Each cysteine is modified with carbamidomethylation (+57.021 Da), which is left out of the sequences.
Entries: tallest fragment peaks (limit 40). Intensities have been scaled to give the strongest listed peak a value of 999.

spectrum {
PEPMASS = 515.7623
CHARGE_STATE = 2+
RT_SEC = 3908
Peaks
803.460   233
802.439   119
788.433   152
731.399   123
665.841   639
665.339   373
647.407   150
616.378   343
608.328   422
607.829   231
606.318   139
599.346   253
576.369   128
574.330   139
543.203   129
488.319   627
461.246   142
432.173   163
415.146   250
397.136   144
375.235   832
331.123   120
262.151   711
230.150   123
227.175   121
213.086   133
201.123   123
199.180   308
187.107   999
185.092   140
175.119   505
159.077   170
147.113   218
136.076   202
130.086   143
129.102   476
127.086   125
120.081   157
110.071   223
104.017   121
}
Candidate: [Gln->pyro-Glu]-QTSDQLLSR - firm
Elemental formula: C42H71N13O17
Precursor mass error: +0.9 ppm
Explained intensity: 41%
Observed mass: 1029.510 Da
What each peak is: {"175.119": "y1", "185.092": "a2", "213.086": "b2", "262.151": "y2", "331.123": "SDQ internal", "375.235": "y3", "397.136": "b4-18", "415.146": "b4", "432.173": "TSDQ internal", "488.319": "y4", "543.203": "b5", "599.346": "y5-17", "616.378": "y5", "731.399": "y6"}

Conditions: The sample was sourced from Mus musculus. Sample details: genotype: wild type; material: lung; extract: integral membrane fraction (carbonate-extracted); time: adult. The proteins underwent trypsin digestion.